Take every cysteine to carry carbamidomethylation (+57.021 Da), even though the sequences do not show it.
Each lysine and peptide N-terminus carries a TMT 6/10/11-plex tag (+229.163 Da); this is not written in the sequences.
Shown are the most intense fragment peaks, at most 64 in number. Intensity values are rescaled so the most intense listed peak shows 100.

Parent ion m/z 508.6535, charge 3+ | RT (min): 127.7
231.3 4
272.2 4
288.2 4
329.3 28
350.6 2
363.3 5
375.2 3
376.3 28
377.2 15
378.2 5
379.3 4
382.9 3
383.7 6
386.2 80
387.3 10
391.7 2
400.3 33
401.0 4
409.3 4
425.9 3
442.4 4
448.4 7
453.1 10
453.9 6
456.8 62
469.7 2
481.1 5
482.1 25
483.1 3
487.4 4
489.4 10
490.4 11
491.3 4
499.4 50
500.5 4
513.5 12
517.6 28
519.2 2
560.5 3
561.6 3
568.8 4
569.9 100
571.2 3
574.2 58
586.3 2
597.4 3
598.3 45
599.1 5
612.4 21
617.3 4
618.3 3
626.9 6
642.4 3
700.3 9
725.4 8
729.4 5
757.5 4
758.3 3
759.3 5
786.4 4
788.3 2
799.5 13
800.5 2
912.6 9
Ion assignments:
272.2  y2+ +PR
329.3  y3+ +G
386.2  y4+ +G
499.4  y5+ +L
612.4  y6+ +I
725.4  y7+ +L
363.3  y7++
487.4  b3+ +LSG
586.3  b4+ +V
700.3  b5+ +N
799.5  b6+ +V
400.3  b6++
912.6  b7+ +L
456.8  b7++
513.5  b8++ +I
569.9  b9++ +L
598.3  b10++ +G
387.3  y4+ 13C
500.5  y5+ 13C
800.5  b6+ 13C
Candidates, best first:
- LSGVNVLILGGPR	firm
Chemical formula: C66[13C]4H123N18[15N]O18 | Precursor mass error: -0.7 ppm | Backbone bonds with an ion: 9 of 12 | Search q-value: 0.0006 | Protein match: Intraflagellar transport protein 52 (PAPYR_10956, A0ABQ8UAJ7) | Position in protein: 62-74 | Taxon: Paratrimastix pyriformis

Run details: Sampled organism(s): Paratrimastix pyriformis. Recorded for this sample: material: cells; tmt channels: differential centrifugation subcellular fractions (LOPIT). Protein digestion was performed with trypsin. Peptides were fragmented with CID and the spectra were recorded on Orbitrap Fusion. The fragment scans are low resolution (about ±0.5 m/z).